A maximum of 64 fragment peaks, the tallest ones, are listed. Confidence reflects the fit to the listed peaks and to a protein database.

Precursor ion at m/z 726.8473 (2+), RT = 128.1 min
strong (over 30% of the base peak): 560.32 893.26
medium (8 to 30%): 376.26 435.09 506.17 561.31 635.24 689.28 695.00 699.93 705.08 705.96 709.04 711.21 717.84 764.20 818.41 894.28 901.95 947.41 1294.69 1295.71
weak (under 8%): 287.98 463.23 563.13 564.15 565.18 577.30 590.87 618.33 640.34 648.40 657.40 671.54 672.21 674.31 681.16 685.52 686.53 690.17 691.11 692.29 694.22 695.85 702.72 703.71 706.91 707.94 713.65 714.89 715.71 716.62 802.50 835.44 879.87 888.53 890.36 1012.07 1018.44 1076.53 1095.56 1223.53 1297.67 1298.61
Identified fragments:
- 376.26: y(1) +K[+229.1629]
- 463.23: y(2) +S
- 560.32: y(3) +P
- 689.28: y(4) +E
- 818.41: y(5) +E
- 947.41: y(6) +E
- 1018.44: y(7) +A
- 640.34: y(9)²⁺ +NF
- 287.98: b(2) +[+42.0106]-MN
- 435.09: b(3) +F
- 506.17: b(4) +A
- 635.24: b(5) +E
- 764.20: b(6) +E
- 893.26: b(7) +E
- 717.84: p-H2O²⁺
- 561.31: y(3)+i
- 690.17: y(4)+i
- 894.28: b(7)+i
Possible peptides:
1. [+42.0106]-MNFAEEEPSK[+229.1629] [99%]
Modified residues: acetylation on the N-terminus and a TMT 6/10/11-plex tag on K10 | Chemical formula: C60[13C]4H98N13[15N]O22S | Mass error: -0.3 ppm | Explained intensity: 52% | Bond coverage: 9 of 9 | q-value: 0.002 | Protein: Glutamyl aminopeptidase (Enpep, P16406) | Taxon: Mus musculus

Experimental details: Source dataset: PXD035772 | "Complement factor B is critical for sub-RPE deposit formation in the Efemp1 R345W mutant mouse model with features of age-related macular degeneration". Derived from Mus musculus. The enzyme used for digestion was trypsin. Mass spectrometer Orbitrap Fusion Lumos, fragmentation CID. Expect fragment mass errors of up to 0.5 m/z.